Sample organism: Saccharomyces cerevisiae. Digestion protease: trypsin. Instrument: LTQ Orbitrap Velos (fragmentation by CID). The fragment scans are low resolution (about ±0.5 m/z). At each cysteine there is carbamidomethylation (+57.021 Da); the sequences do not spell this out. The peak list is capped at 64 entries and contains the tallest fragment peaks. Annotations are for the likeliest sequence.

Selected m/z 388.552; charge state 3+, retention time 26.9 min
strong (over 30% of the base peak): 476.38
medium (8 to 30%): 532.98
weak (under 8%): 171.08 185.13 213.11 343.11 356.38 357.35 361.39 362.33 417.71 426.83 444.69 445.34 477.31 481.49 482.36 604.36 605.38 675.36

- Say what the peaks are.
  a2 185.13, b2 213.11, y6++ 426.83, y7++ 476.38, y8++ 532.98

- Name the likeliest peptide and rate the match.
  {"VLVEQEKYR": "very strong"}

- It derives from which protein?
  Protein EMP47 (EMP47, P43555), residues 386 to 394.

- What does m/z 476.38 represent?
  m/z 476.38 is assigned as y7++, that is, the last 7 residues (VEQEKYR), charge 2+.

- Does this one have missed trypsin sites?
  1 in total, after K7.

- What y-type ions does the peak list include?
  y6, y7 and y8.